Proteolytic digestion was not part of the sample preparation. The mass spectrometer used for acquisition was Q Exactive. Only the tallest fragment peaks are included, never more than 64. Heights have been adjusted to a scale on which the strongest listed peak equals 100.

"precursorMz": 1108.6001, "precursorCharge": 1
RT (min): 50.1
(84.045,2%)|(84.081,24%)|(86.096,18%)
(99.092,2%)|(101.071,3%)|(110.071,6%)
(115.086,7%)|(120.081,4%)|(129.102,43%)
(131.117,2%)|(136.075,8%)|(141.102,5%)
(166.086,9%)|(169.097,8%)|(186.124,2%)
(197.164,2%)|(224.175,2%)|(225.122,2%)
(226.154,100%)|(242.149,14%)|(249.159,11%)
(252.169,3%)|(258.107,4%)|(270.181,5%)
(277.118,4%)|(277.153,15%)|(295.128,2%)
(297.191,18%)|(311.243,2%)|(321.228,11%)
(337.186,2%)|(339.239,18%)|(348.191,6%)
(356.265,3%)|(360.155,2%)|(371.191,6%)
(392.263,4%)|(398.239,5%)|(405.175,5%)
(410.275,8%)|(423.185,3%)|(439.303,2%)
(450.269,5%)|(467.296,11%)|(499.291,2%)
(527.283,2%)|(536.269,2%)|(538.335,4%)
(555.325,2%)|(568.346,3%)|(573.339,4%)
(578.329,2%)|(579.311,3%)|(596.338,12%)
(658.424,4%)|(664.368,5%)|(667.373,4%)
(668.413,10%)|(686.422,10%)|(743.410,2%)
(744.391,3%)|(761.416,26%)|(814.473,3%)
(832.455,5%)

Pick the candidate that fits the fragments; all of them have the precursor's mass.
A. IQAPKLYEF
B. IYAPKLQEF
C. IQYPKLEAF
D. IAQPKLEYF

B; IYAPKLQEF.

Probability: 99%
Assigned peaks: 166.086 [y1+], 295.128 [y2+], 423.185 [y3+], 536.269 [y4+], 664.368 [y5+], 761.416 [y6+], 832.455 [y7+], 277.153 [b2+], 348.191 [b3+], 573.339 [b5+], 686.422 [b6+], 814.473 [b7+], 277.118 [y2-H2O+], 405.175 [y3-H2O+], 743.410 [y6-H2O+], 744.391 [y6-NH3+], 555.325 [b5-H2O+], 668.413 [b6-H2O+], 249.159 [a2+], 658.424 [a6+], 297.191 [internal APK], 339.239 [internal PKL], 371.191 [internal LQE], 410.275 [internal APKL], 467.296 [internal PKLQ], 596.338 [internal PKLQE], 84.045 [immonium E-H2O], 84.081 [immonium K-NH3], 86.096 [immonium L/I], 101.071 [immonium Q], 120.081 [immonium F], 136.075 [immonium Y]